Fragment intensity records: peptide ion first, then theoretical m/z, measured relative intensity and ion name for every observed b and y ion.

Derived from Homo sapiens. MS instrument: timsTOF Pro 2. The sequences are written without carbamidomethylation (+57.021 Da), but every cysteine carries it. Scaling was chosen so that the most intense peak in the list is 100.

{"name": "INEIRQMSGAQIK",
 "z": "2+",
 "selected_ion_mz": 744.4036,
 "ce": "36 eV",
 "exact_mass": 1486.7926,
 "moz": [260.197, 357.177, 388.255, 459.293, 470.261, 516.314, 603.346, 626.362, 734.387, 754.421, 862.445, 885.461, 972.493, 1018.546, 1029.515, 1100.552, 1131.630, 1228.610, 1260.673, 1341.694],
 "ab": [100, 51, 76, 50, 53, 71, 78, 36, 44, 7, 54, 71, 45, 16, 30, 62, 24, 91, 45, 61],
 "label": ["y2+", "b3+", "y3+", "y4+", "b4+", "y5+", "y6+", "b5+", "y7+", "b6+", "y8+", "b7+", "b8+", "y9+", "b9+", "b10+", "y10+", "b11+", "y11+", "b12+"]}

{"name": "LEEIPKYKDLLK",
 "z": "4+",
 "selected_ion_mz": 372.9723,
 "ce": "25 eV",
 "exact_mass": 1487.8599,
 "moz": [243.134, 372.177, 502.811, 616.403, 779.466, 907.561],
 "ab": [100, 61, 97, 26, 77, 18],
 "label": ["b2+", "b3+", "y8++", "y5+", "y6+", "y7+"]}

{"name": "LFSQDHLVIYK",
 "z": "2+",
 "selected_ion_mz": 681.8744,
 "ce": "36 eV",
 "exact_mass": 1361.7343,
 "moz": [261.160, 310.176, 348.192, 423.260, 522.329, 728.336, 772.472, 841.420, 887.499, 940.489, 1053.573, 1102.589, 1216.636, 1249.658],
 "ab": [100, 34, 35, 35, 96, 34, 32, 35, 57, 61, 43, 36, 62, 81],
 "label": ["b2+", "y2+", "b3+", "y3+", "y4+", "b6+", "y6+", "b7+", "y7+", "b8+", "b9+", "y9+", "b10+", "y10+"]}

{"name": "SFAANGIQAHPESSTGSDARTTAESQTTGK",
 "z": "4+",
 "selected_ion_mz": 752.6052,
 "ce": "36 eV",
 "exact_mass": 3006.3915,
 "moz": [306.145, 406.230, 621.320, 625.820, 755.361, 789.389, 821.400, 860.426, 892.917, 997.485, 1005.964, 1023.495, 1074.494, 1250.634],
 "ab": [82, 57, 39, 100, 60, 20, 60, 40, 43, 24, 34, 50, 21, 12],
 "label": ["b3+", "y4+", "y6+", "y12++", "y15++", "b8+", "y8+", "b9+", "y18++", "b10+", "y20++", "y10+", "y21++", "y12+"]}

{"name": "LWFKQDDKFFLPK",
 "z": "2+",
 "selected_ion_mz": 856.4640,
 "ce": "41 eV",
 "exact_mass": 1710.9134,
 "moz": [244.166, 300.171, 357.250, 447.239, 504.318, 575.334, 651.386, 703.393, 779.481, 818.420, 933.446, 1009.535, 1137.594, 1468.762],
 "ab": [76, 19, 67, 67, 100, 64, 68, 34, 67, 25, 35, 31, 35, 47],
 "label": ["y2+", "b2+", "y3+", "b3+", "y4+", "b4+", "y5+", "b5+", "y6+", "b6+", "b7+", "y8+", "y9+", "b11+"]}

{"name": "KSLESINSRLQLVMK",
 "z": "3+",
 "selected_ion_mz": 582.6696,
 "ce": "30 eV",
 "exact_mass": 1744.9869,
 "moz": [278.153, 377.222, 458.261, 490.306, 564.822, 601.358, 628.852, 644.874, 658.377, 685.394, 709.395, 734.928, 765.937, 772.420, 800.448, 809.453, 1088.625, 1256.696],
 "ab": [36, 44, 16, 52, 51, 46, 58, 70, 42, 45, 56, 91, 96, 41, 44, 100, 35, 10],
 "label": ["y2+", "y3+", "b4+", "y4+", "b10++", "y10++", "b11++", "y11++", "b6+", "b12++", "y12++", "b13++", "y13++", "b7+", "b14++", "y14++", "y9+", "b11+"]}

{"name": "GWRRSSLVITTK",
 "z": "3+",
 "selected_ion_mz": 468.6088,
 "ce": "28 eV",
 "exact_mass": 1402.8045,
 "moz": [349.208, 365.691, 400.209, 422.233, 462.292, 471.767, 528.309, 561.361, 578.833, 629.357, 643.342, 730.374, 843.458, 942.527, 1055.611],
 "ab": [34, 9, 25, 61, 60, 59, 100, 56, 50, 47, 23, 48, 21, 17, 26],
 "label": ["y3+", "b6++", "b3+", "b7++", "y4+", "b8++", "b9++", "y5+", "b10++", "b11++", "b5+", "b6+", "b7+", "b8+", "b9+"]}

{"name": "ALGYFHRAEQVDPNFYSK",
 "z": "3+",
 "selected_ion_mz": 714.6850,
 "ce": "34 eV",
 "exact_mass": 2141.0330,
 "moz": [242.150, 345.174, 378.190, 397.208, 405.213, 458.743, 523.264, 544.277, 549.267, 552.282, 587.294, 636.828, 649.307, 658.320, 689.341, 694.341, 727.357, 755.372, 795.887, 845.442, 869.421, 870.399, 873.423, 950.952, 969.468, 979.463, 998.471, 1045.521, 1097.526, 1173.580, 1387.675],
 "ab": [99, 35, 72, 42, 50, 56, 85, 59, 43, 59, 83, 44, 92, 35, 81, 61, 51, 44, 76, 18, 83, 100, 66, 58, 13, 42, 33, 45, 28, 11, 29],
 "label": ["b3+", "b6++", "y6++", "y3+", "b4+", "b8++", "b9++", "y4+", "y9++", "b5+", "b10++", "b11++", "y11++", "y5+", "b6+", "b12++", "y12++", "y6+", "y13++", "b7+", "y14++", "y7+", "b15++", "y15++", "y8+", "y16++", "b17++", "b9+", "y9+", "b10+", "b12+"]}

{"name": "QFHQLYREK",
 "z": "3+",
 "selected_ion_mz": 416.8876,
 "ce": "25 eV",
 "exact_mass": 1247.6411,
 "moz": [298.164, 413.193, 432.257, 487.254, 487.264, 551.775, 560.799, 595.320, 708.404, 836.462],
 "ab": [73, 35, 38, 100, 66, 58, 72, 48, 42, 32],
 "label": ["y4++", "b3+", "y3+", "b7++", "y7++", "b8++", "y8++", "y4+", "y5+", "y6+"]}

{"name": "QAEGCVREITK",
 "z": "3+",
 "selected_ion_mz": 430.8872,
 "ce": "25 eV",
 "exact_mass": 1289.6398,
 "moz": [248.160, 323.698, 361.245, 453.247, 481.758, 490.287, 546.279, 572.774, 581.798, 745.457, 905.487, 962.509],
 "ab": [100, 7, 76, 30, 99, 24, 78, 54, 80, 58, 51, 36],
 "label": ["y2+", "y5++", "y3+", "y7++", "y8++", "y4+", "y9++", "b10++", "y10++", "y6+", "y7+", "y8+"]}

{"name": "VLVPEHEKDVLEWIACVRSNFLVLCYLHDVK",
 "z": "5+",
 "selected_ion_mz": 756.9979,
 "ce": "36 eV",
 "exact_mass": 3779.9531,
 "moz": [312.228, 361.208, 467.726, 498.267, 524.268, 524.277, 538.324, 611.351, 694.875, 703.879, 774.414, 787.914, 932.001, 932.520, 934.445, 1012.016, 1047.529, 1047.535, 1047.547, 1104.077, 1146.598, 1146.615, 1197.116, 1259.682, 1259.699, 1261.638, 1261.647, 1318.189, 1367.714],
 "ab": [98, 40, 81, 54, 73, 64, 48, 38, 55, 68, 100, 69, 49, 52, 81, 52, 48, 89, 75, 50, 32, 7, 54, 25, 31, 34, 51, 58, 49],
 "label": ["b3+", "y3+", "y7++", "y4+", "y8++", "b9++", "b5+", "y5+", "b12++", "y11++", "y6+", "b13++", "y15++", "b8+", "y7+", "y16++", "y8+", "y17++", "b9+", "y18++", "y9+", "b10+", "y19++", "y10+", "b11+", "y20++", "b21++", "b22++", "y22++"]}

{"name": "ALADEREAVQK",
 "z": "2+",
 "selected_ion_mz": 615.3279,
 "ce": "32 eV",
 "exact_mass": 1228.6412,
 "moz": [374.240, 445.277, 656.336, 730.421, 856.416, 955.484, 974.490, 1083.543],
 "ab": [87, 64, 91, 73, 100, 62, 88, 42],
 "label": ["y3+", "y4+", "b6+", "y6+", "b8+", "b9+", "y8+", "b10+"]}